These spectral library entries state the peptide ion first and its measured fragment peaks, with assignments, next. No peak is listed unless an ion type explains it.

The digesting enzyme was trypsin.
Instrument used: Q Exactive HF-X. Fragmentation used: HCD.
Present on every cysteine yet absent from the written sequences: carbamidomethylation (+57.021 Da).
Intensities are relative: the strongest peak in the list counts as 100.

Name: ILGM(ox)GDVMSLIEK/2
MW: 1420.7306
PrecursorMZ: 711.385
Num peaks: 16
129.104 24 y1-18
130.089 15 y1-17
147.115 33 y1
199.183 100 a2
227.179 36 b2
258.148 14 y2-18
276.159 15 y2
284.200 24 b3
589.369 17 y5
654.840 15 y12(2+)
720.409 23 y6
819.476 14 y7
991.529 41 y9
1131.592 29 y11-64
1138.554 19 y10
1195.585 50 y11
Match confidence: 0.99

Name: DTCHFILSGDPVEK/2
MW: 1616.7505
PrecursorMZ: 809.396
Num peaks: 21
110.073 16 imm H
129.104 19 y1-18
130.088 12 y1-17
147.115 29 y1
197.131 9 PV internal
258.149 31 y2-18
276.159 29 y2
326.176 14 PVE internal
472.284 100 y4
486.185 12 a4
514.178 26 b4
621.340 10 y11(2+)
644.336 10 y6
661.250 36 b5
731.367 21 y7
774.336 31 b6
844.454 25 y8
887.423 18 b7
957.543 22 y9
1104.608 19 y10
1146.505 32 b10
Match confidence: 0.99

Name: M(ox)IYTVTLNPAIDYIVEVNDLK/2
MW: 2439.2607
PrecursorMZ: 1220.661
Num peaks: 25
136.078 8 imm Y
233.135 31 a2
261.130 44 b2
360.198 8 b3-64
424.196 39 b3
489.275 14 y4
507.234 42 b4-18
525.245 22 b4
588.347 12 y5
606.304 39 b5-18
624.311 11 b5
707.352 22 b6-18
717.390 24 y6
725.369 15 b6
816.451 20 y7
820.436 12 b7-18
952.496 10 b8
1092.597 10 y9
1207.628 19 y10
1320.711 9 y11
1391.742 8 y12
1488.816 100 y13
1602.862 45 y14
1715.916 10 y15
1817.001 22 y16
Match confidence: 0.99